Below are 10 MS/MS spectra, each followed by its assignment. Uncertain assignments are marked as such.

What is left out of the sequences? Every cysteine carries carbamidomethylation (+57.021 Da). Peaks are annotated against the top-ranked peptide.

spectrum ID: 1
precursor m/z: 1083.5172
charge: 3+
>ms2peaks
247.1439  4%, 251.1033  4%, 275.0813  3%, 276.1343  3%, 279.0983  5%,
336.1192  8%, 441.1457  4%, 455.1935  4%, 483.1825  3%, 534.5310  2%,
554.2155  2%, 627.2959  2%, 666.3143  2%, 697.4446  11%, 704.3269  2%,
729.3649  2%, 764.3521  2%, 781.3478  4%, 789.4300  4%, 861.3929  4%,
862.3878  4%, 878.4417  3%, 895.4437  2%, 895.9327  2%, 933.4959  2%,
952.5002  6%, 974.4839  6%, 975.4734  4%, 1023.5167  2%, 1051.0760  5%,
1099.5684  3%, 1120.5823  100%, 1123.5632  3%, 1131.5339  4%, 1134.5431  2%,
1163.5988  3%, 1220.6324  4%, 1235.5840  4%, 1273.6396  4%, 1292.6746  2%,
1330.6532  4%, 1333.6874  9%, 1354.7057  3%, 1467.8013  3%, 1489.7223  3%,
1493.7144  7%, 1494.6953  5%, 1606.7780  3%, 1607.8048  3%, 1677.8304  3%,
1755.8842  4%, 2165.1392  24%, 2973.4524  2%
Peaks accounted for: 251.10 a2+ | 275.08 int CN | 276.13 int FQ | 279.10 b2+ | 336.12 b3+ | 455.19 a4+ | 483.18 b4+ | 781.35 b7+ | 789.43 y7+ | 952.50 y8+ | 1023.52 y9+ | 1120.58 y10+ | 1333.69 y12+ | 1493.71 y13+ | 1606.78 y14+ | 1677.83 y15+
Peptide call: DYGFQGLIAQDSEFALCNVPAYFSSHALK (prob. 90%)

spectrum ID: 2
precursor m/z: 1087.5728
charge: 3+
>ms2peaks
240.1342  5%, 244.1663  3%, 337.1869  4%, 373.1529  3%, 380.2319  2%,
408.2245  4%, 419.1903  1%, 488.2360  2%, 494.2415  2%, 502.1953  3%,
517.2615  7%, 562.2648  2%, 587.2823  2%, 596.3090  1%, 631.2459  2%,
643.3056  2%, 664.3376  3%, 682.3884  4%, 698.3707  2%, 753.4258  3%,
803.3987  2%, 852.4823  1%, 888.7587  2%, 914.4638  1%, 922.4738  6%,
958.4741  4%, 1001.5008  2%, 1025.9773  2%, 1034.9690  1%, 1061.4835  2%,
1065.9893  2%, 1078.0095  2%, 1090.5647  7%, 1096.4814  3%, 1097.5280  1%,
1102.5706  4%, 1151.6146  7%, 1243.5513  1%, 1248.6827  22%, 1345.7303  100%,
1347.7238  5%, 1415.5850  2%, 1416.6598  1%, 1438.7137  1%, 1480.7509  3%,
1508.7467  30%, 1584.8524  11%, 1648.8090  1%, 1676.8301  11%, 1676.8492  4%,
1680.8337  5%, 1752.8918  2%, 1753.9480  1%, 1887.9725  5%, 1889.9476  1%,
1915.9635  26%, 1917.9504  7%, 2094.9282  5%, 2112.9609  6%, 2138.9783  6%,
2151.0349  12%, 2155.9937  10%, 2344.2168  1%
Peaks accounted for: 240.13 int APA | 244.17 y2+ | 337.19 int PAPA | 408.22 int PAPAA | 419.19 int APSY | 494.24 int PPPMA | 587.28 int PAPSYA | 596.31 b6+ | 682.39 y7+ | 753.43 y8+ | 803.40 b17++ | 852.48 y9+ | 914.46 b20-NH3++ | 922.47 b10+ | 958.47 b21++ | 1001.50 b11-H2O+ | 1090.56 b12+ | 1151.61 y12+ | 1248.68 y13+ | 1345.73 y14+ | 1480.75 a16+ | 1508.75 b16+ | 1584.85 y17+ | 1676.83 b18+ | 1887.97 a21+ | 1915.96 b21+
Peptide call: SRPSPAPASAPAPSYAPAPAAPPPMAVAPAAAQPK (prob. 90%)

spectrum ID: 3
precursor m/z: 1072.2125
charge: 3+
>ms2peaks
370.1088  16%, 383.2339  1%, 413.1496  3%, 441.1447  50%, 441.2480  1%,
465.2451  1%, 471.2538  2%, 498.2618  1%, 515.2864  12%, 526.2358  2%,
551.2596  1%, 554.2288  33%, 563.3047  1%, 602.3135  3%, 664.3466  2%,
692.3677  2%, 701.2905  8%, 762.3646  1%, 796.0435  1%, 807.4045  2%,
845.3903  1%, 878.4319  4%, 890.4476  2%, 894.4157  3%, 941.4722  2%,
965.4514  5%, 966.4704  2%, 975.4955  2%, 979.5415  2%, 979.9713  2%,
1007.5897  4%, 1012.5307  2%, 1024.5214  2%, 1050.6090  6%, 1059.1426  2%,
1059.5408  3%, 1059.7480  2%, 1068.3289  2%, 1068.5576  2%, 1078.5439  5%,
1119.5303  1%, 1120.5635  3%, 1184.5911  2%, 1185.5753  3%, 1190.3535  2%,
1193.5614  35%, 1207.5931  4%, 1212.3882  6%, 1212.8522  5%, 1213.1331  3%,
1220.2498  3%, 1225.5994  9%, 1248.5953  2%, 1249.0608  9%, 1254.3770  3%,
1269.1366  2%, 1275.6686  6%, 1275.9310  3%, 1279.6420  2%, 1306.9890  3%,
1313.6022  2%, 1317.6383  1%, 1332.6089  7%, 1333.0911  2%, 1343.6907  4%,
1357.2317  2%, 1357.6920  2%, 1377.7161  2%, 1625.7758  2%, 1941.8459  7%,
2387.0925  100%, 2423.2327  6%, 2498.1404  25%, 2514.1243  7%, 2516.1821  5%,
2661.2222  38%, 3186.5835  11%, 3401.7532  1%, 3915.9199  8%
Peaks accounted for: 441.25 b5+ | 563.30 y5+ | 664.35 b8-H2O+ | 692.37 y6+ | 762.36 y7-NH3+ | 894.42 y8+ | 965.45 y9+ | 979.54 b11+ | 1050.61 b12+ | 1078.54 y10+ | 1207.59 y11-H2O+ | 1225.60 y11+ | 1377.72 b15+
Peptide call: AGLAQPSGLALAPTEPWESLFIADSESSTIR (prob. 90%)

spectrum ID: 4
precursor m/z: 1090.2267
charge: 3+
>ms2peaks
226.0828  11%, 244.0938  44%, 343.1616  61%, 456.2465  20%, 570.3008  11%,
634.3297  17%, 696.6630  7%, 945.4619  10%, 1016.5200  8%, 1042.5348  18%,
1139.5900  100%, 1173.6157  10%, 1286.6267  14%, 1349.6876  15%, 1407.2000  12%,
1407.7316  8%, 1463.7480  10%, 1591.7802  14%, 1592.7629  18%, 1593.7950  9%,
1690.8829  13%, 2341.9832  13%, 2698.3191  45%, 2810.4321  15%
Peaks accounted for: 226.08 b2-H2O+ | 244.09 b2+ | 343.16 b3+ | 456.25 b4+ | 570.30 y5-NH3+ | 1042.53 b18++ | 1407.20 y25++ | 1463.75 y26++ | 2810.43 b25+
Peptide call: QDVIEPAVCALRHLTSRHPEAETAQNAVR (prob. 60%)

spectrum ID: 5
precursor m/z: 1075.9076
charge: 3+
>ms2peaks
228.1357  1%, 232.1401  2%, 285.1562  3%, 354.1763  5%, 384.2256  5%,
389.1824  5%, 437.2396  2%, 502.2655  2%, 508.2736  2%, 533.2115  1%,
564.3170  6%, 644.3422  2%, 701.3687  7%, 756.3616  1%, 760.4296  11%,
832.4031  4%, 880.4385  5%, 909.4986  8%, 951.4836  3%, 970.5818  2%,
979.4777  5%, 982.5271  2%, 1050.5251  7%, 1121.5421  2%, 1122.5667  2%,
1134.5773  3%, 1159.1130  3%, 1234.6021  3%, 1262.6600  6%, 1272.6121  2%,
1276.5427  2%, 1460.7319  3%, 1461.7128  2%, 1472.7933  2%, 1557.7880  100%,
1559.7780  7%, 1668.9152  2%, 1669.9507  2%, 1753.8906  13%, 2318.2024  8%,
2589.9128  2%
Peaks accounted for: 228.14 int NL | 232.14 y2+ | 285.16 b3+ | 354.18 int PGAQ | 384.23 b4+ | 437.24 int PPEL | 508.27 int PPELA | 564.32 int PIPGAQ | 644.34 y7+ | 701.37 y8+ | 832.40 y9+ | 909.50 b9+ | 979.48 y10+ | 982.53 y20++ | 1050.53 y11+ | 1121.54 y12+ | 1159.11 y24++ | 1262.66 b13+ | 1460.73 y15+ | 1472.79 b15+ | 1557.79 y16+ | 1668.92 b17+ | 1753.89 y18+
Peptide call: GNLVISDPIPGAQPLPVPPELAAFMGGGLGQGR (prob. 90%)

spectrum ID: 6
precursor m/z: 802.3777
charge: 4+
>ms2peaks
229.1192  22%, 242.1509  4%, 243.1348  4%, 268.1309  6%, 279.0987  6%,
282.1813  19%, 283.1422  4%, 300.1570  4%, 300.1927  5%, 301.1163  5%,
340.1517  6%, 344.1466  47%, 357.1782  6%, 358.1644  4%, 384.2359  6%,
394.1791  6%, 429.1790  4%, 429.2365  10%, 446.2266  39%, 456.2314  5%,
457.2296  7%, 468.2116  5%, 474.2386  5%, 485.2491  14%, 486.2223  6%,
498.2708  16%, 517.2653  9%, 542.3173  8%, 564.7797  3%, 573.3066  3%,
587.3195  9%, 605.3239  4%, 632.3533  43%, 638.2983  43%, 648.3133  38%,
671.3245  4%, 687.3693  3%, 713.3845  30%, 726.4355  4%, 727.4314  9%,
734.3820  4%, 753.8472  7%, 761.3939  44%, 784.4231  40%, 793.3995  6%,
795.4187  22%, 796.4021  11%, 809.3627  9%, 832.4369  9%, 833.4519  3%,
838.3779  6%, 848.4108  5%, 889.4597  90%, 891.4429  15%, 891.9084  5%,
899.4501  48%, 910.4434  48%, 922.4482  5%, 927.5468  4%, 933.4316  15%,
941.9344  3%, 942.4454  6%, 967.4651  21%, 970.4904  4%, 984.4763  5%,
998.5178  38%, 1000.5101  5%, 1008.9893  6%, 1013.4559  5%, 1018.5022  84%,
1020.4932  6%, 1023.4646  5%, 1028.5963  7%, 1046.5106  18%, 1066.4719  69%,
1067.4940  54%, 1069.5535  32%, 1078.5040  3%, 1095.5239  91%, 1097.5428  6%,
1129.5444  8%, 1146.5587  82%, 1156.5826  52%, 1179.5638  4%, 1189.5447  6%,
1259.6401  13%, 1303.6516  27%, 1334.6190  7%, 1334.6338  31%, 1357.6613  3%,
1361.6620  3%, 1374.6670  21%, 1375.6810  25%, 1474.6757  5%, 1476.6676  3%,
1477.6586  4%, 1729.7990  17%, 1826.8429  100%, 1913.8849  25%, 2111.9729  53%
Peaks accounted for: 283.14 int GQP | 301.12 int DGQ | 384.24 b3+ | 394.18 y3+ | 429.18 int PMAE | 632.35 b5+ | 638.30 y5+ | 795.42 b6+ | 838.38 y7+ | 910.44 b7+ | 967.47 b8+ | 1066.47 y9+ | 1078.50 b9-NH3+ | 1095.52 b9+ | 1179.56 y10+ | 1729.80 y15+ | 1826.84 y16+ | 1913.88 y17+ | 2111.97 y19+
Peptide call: RVQTFYDGQPTSPPGVCHIPMAEPFCSK (prob. 99%)

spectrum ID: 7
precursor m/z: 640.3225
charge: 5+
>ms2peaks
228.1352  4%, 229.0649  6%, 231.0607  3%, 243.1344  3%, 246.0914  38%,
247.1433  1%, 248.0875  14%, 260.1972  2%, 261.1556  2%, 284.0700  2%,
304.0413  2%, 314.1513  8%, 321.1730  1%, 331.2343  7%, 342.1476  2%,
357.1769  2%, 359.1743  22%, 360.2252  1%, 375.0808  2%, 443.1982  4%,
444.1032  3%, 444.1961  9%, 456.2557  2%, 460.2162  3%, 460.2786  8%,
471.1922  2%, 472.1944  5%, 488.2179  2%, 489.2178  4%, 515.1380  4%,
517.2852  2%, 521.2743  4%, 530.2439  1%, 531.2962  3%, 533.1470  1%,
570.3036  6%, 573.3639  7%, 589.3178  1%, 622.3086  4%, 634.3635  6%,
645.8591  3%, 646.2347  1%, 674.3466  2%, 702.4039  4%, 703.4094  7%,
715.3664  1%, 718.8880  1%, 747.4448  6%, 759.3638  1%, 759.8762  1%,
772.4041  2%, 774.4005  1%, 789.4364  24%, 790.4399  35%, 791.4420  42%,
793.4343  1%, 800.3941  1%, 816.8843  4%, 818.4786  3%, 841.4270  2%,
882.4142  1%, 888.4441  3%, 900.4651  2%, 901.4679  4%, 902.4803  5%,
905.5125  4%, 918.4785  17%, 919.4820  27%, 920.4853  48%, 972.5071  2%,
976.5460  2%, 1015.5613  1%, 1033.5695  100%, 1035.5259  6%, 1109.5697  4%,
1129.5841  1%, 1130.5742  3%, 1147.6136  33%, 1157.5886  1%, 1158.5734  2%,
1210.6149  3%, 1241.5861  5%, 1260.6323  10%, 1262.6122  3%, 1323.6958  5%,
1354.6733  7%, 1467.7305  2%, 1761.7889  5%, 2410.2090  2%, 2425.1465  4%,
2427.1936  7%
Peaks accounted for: 261.16 y2+ | 321.17 b6++ | 360.23 y3+ | 456.26 b4+ | 531.30 y5+ | 570.30 b5+ | 718.89 y13++ | 759.36 b13++ | 774.40 y14-H2O++ | 816.88 b14++ | 841.43 b8+ | 901.47 y8+ | 972.51 y9+ | 1109.57 y10+ | 1210.61 y11+ | 1241.59 b11+ | 1323.70 y12+ | 1354.67 b12+ | 1761.79 b15+ | 2410.21 y21-H2O+
Peptide call: RIGENAEAERDIYDELLTHAEIQGNVNK (prob. 90%)

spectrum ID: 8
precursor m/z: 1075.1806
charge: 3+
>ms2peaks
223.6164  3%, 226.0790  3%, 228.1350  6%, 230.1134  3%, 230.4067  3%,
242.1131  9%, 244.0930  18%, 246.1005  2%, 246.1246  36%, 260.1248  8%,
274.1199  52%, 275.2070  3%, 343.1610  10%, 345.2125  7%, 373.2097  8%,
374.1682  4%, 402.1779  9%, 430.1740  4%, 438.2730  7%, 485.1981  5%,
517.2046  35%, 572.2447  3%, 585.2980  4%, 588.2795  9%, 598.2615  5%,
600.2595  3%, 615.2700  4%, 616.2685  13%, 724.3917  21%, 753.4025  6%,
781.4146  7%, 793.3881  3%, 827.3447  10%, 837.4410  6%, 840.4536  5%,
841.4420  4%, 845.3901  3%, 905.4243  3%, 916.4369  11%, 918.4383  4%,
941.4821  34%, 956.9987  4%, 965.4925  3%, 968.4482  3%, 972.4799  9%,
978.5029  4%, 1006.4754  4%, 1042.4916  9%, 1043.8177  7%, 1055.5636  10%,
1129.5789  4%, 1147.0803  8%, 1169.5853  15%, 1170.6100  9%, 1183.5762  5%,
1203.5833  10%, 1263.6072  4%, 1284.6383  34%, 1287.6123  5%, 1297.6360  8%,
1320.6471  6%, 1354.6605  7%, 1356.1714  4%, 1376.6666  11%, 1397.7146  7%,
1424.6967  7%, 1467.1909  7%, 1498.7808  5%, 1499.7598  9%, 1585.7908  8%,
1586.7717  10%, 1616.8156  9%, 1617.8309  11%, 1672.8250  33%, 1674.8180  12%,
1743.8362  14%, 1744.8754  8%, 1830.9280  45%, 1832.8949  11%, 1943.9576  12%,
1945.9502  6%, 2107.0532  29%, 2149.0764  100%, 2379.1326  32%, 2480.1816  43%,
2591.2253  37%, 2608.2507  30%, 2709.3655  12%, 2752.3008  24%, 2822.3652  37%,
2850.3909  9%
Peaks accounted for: 228.14 int VQ | 230.11 int QT | 244.09 int QD | 246.12 a2+ | 274.12 b2+ | 275.21 y2+ | 343.16 int QDV | 374.17 int TSNA | 402.18 b3+ | 430.17 int WQD | 438.27 y3+ | 517.20 b4+ | 585.30 y10++ | 588.28 a5+ | 598.26 b5-H2O+ | 616.27 b5+ | 753.40 y6+ | 793.39 y14++ | 840.45 y7+ | 845.39 b7+ | 941.48 y8+ | 972.48 y18++ | 1169.59 y10+ | 1284.64 y11+ | 1397.71 y12+ | 1467.19 y27-NH3++ | 1498.78 y13+ | 1585.79 y14+ | 1672.83 y15+ | 1743.84 y16+ | 1830.93 y17+ | 1943.96 y18+ | 2107.05 y19+ | 2379.13 y22+ | 2480.18 y23+ | 2591.23 y24-NH3+ | 2608.25 y24+ | 2822.37 y26+
Peptide call: SWQDVQTSNAYLSASSTLDDITSSEVYKK (prob. 99%)

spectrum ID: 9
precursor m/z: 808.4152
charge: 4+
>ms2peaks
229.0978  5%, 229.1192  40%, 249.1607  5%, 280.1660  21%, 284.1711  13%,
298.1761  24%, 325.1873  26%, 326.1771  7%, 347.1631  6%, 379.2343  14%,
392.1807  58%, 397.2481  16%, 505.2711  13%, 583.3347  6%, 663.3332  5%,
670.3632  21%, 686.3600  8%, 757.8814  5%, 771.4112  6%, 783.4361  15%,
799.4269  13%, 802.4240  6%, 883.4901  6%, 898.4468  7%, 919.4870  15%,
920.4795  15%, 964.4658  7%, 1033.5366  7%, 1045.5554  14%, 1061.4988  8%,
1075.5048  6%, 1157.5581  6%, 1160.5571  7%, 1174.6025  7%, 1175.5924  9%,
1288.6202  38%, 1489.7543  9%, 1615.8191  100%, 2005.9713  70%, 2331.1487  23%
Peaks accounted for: 229.12 b2+ | 280.17 int PVT-H2O | 284.17 y2+ | 298.18 int PVT | 325.19 int PIN | 392.18 b3+ | 397.25 y3+ | 505.27 b4+ | 583.33 y4+ | 670.36 y5+ | 783.44 y6+ | 802.42 b7+ | 883.49 b8-H2O+ | 1045.56 y8+ | 1157.56 y9-NH3+ | 1174.60 y9+ | 1288.62 y10+ | 1615.82 p++ | 2005.97 y17+
Peptide call: DIYLPVTVPINPDGTFSINEDFLSWIHK (prob. 90%)

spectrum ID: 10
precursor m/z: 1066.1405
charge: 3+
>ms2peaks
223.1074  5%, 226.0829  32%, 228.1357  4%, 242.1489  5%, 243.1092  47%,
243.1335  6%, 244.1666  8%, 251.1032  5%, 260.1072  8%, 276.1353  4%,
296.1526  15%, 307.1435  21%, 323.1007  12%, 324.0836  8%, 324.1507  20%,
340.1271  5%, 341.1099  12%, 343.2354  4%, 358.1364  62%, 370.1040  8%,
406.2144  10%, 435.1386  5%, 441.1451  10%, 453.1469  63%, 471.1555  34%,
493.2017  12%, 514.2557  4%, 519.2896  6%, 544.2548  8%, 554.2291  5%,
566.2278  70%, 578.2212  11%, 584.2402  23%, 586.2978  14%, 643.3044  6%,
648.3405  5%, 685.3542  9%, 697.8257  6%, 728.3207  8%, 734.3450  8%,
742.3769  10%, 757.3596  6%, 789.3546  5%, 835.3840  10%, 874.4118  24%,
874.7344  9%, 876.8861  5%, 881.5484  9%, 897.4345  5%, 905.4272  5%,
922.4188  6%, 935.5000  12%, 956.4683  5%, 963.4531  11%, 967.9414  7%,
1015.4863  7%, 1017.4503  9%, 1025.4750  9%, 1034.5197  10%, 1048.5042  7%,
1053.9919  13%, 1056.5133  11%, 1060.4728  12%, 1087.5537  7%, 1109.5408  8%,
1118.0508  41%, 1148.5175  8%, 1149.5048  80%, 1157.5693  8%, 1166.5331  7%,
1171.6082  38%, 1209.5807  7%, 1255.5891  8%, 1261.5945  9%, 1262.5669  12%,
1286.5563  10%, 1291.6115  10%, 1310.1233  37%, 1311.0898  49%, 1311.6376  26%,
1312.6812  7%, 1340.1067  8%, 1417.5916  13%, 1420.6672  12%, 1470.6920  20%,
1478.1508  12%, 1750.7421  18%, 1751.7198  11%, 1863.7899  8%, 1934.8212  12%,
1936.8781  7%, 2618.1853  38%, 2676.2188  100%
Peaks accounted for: 226.08 b2-NH3+ | 242.15 int ALG | 243.11 b2+ | 307.14 y2+ | 340.13 b3-H2O+ | 341.11 b3-NH3+ | 358.14 b3+ | 406.21 y3+ | 519.29 y4+ | 578.22 b5+ | 648.34 y5+ | 685.35 int PPEYVV | 874.41 y7-H2O+ | 967.94 y16++ | 1017.45 y17++ | 1060.47 p-NH3+++ | 1148.52 y19++ | 1149.50 y9+ | 1261.59 y21++ | 1262.57 b11+ | 1286.56 y10+ | 1310.12 y22++ | 1417.59 y11+ | 1750.74 y14+ | 1863.79 y15+ | 1934.82 y16+ | 2676.22 y23+
Peptide call: NQDYGPPEYVVALGEFMHPCEDEIVCK (prob. 99%)

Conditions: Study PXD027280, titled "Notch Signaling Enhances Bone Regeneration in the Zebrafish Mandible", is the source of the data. The origin of the sample is Danio rerio. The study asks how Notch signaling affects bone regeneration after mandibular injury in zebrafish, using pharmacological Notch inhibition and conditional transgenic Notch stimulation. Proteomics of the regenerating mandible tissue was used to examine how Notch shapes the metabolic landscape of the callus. Digestion enzyme: trypsin. Instrument used: Q Exactive HF. Processing: isotope clusters collapsed and converted to charge 1; other peaks left as measured.